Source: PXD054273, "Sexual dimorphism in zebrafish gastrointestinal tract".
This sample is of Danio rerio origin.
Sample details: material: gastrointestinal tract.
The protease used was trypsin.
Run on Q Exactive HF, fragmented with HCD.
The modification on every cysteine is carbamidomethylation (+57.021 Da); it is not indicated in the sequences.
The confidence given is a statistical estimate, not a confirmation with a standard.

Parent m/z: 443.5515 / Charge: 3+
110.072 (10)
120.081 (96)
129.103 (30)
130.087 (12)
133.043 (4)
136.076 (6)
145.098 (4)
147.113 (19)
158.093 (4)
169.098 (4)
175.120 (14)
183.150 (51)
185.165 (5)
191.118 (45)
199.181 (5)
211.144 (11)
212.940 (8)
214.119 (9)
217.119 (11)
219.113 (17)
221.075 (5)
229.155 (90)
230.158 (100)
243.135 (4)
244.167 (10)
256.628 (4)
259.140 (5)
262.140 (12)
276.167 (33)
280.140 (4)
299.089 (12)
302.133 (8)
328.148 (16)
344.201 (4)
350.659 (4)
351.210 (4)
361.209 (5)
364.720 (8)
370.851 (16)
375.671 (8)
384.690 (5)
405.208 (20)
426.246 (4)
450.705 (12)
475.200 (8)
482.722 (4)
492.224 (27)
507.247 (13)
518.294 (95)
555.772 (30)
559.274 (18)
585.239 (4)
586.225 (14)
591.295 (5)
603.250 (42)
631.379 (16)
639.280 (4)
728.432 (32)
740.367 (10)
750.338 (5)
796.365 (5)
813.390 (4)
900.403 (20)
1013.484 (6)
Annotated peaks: 147.11 [y1]; 262.14 [y2]; 361.21 [y3]; 740.37 [y6]; 900.40 [y7]; 450.71 [y7²⁺]; 1013.48 [y8]; 507.25 [y8²⁺]; 555.77 [y9²⁺]; 370.85 [y9³⁺]; 591.30 [y10²⁺]; 219.11 [b2]; 129.10 [y1-H2O]; 130.09 [y1-NH3]; 191.12 [a2]; 750.34 [PICHNQ internal]; 110.07 [immonium H]; 120.08 [immonium F]; 133.04 [immonium C(cam)]
Shortlist:
- FAPICHNQVDK: confident, 99%
PTMs: only the fixed ones | Molecular formula: C58H89N17O17S | Theoretical neutral mass: 1327.6343 Da | Protein: Prosaposin isoform X1 (sftpba, A0AC58GL97) | Protein's organism: Danio rerio | Order not fixed by the main ion series: H6-Q8